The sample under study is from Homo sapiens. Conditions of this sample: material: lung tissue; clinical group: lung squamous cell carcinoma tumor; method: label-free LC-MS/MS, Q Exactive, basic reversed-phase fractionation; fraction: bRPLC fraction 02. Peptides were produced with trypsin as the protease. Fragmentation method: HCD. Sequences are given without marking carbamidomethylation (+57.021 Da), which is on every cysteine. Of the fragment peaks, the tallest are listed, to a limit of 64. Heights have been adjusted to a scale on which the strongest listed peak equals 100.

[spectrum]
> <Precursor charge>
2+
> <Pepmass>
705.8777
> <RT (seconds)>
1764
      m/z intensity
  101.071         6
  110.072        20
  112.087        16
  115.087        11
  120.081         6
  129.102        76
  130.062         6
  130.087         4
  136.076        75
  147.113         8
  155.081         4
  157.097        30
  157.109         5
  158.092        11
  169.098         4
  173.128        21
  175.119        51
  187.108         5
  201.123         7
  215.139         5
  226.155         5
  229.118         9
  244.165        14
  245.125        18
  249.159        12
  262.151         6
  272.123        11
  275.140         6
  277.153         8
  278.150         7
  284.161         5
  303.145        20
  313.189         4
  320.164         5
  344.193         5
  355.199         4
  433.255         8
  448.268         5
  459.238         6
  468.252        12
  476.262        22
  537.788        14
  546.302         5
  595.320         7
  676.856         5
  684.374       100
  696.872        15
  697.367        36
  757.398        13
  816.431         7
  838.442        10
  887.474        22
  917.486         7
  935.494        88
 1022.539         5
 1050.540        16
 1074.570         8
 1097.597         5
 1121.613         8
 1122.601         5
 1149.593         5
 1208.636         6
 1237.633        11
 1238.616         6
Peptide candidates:
1. (carb)-LYRPGSVAYVSR, confident
Chemical formula: C63H99N19O18 | Error: -0.5 ppm | Intensity explained: 63% | Source protein: ATP-citrate synthase (ACLY, P53396) | Residues: 651-662 | Organism: Homo sapiens | Order not shown by the fragments: G5-V7
Identified fragments: 175.12 is y(1) +R, 262.15 is y(2) +S, 595.32 is y(5) +AYV, 838.44 is y(8) +GSV, 935.49 is y(9) +P, 468.25 is y(9)++, 546.30 is y(10)++ +R, 157.10 is b(1) +(carb)-L, 320.16 is b(2) +Y, 476.26 is b(3) +R, 816.43 is b(7), 887.47 is b(8) +A, 1050.54 is b(9) +Y, 157.11 is y(1)-H2O, 158.09 is y(1)-NH3, 245.13 is y(2)-NH3, 344.19 is y(3)-NH3, 917.49 is y(9)-H2O, 1074.57 is y(10)-NH3, 537.79 is y(10)-NH3++, 1237.63 is y(11)-NH3, 459.24 is b(3)-NH3, 129.10 is a(1), 448.27 is a(3), 1022.54 is a(9), 696.87 is p-H2O++, 697.37 is p-NH3++, 155.08 is internal PG, 169.10 is internal SV-H2O, 187.11 is internal SV, 112.09 is immonium R-NH3, 136.08 is immonium Y